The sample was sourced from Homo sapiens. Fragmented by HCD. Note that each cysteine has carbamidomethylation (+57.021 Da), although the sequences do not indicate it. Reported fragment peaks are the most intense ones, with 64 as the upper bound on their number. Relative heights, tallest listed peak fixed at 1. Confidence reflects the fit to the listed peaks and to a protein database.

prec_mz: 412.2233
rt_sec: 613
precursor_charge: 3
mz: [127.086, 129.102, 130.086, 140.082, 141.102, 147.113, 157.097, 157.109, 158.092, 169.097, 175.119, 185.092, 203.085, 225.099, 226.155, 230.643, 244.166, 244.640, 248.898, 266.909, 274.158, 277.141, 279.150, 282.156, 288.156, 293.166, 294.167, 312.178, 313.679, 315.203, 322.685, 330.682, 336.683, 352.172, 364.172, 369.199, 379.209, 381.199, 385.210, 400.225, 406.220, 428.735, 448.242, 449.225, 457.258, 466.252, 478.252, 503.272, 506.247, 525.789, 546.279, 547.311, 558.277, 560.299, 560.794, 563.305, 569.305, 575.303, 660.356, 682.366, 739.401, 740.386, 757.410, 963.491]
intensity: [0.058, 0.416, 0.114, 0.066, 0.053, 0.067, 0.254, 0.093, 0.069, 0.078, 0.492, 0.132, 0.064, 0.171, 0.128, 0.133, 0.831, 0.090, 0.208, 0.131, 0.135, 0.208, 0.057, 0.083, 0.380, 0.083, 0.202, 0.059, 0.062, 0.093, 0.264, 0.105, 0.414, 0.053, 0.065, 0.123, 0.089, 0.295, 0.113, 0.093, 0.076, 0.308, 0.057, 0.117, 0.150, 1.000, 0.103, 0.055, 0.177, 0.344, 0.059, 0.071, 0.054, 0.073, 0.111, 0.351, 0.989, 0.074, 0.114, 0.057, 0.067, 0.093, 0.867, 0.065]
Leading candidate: PSHRPPPPGHR
Conf.: 99%
Theoretical neutral mass: 1233.6479 Da; Precursor mass error: +0.1 ppm; Backbone bonds with an ion: 10 of 10; Protein: T-cell surface antigen CD2 (CD2, P06729); Measured neutral mass: 1233.648 Da; Order not shown by the fragments: none
Assigned peaks:
a2+ 157.097
y1-H2O+ 157.109
y1-NH3+ 158.092
y1+ 175.119
b2+ 185.092
int SH 225.099
b5-H2O++ 279.150
y5++ 282.156
b5++ 288.156
y2-H2O+ 294.167
y2+ 312.178
y6++ 330.682
b6++ 336.683
y3-NH3+ 352.172
y3+ 369.199
y7++ 379.209
int SHR 381.199
b7++ 385.210
precursor-H2O+++ 406.220
y4-H2O+ 448.242
y4-NH3+ 449.225
y8++ 457.258
y4+ 466.252
b4+ 478.252
y9++ 525.789
y5-NH3+ 546.279
a5+ 547.311
b5-NH3+ 558.277
y10-H2O++ 560.299
y10-NH3++ 560.794
y5+ 563.305
y10++ 569.305
b5+ 575.303
y6+ 660.356
y7-NH3+ 740.386
y7+ 757.410